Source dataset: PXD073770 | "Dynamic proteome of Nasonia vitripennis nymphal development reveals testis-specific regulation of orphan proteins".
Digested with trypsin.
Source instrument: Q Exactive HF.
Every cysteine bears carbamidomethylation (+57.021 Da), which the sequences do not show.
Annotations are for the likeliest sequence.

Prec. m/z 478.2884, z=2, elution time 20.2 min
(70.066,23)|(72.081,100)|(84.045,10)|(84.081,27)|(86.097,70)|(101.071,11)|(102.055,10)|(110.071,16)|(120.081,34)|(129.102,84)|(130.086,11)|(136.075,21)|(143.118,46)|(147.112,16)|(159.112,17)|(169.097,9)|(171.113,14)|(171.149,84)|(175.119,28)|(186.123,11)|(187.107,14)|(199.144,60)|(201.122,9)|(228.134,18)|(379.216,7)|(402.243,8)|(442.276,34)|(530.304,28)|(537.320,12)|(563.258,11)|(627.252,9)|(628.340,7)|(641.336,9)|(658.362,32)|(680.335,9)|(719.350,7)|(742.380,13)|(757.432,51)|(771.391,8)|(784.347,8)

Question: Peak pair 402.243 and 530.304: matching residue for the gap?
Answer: Between the peaks lies a gap of 128.061, matching glutamine (Q), for which the residue mass is 128.059.

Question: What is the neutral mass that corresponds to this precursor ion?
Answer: In daltons, 954.562, from (m/z − 1.00728) × 2.

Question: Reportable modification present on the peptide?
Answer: No.

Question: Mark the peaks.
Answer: {"y1 +R": 175.119, "y3 +VQ": 402.243, "y4 +Q": 530.304, "y5 +Q": 658.362, "y6 +V": 757.432, "y6 2+": 379.216, "b2 +VV": 199.144, "y5-NH3": 641.336, "a2": 171.149, "int VQ": 228.134, "imm. V": 72.081, "imm. Q-NH3": 84.045, "imm. Q": 101.071}

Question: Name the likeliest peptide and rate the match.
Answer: VVVQQVQR
Posterior probability: 99%

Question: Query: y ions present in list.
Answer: y1, y3, y4, y5 and y6.

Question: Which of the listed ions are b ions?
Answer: b2.